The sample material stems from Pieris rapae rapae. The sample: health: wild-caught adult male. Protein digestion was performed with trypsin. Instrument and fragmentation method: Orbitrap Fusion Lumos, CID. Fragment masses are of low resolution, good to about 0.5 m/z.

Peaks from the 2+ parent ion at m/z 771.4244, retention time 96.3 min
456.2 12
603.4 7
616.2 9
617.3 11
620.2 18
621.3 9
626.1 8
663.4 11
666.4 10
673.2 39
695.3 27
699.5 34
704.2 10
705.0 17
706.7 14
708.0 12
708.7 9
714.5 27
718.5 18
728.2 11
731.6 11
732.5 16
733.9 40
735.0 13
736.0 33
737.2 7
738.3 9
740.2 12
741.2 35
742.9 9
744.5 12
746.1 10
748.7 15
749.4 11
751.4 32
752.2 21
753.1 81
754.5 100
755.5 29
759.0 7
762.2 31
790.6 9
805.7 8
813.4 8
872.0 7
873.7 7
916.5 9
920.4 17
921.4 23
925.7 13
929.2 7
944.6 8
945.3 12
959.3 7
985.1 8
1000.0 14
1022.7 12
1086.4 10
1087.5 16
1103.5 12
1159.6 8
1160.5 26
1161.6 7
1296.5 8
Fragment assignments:
736.0: y14 2+
762.2: p-H2O 2+
925.7: b10
456.2: b5
617.3: y5
916.5: y8
1296.5: b13
737.2: b8-H2O
Match: AEAAIAVEVAEEIVK (90%)
Calculated monoisotopic mass: 1540.8348 Da
Mass error: -0.4 ppm
Cleavages seen: 5 of 14
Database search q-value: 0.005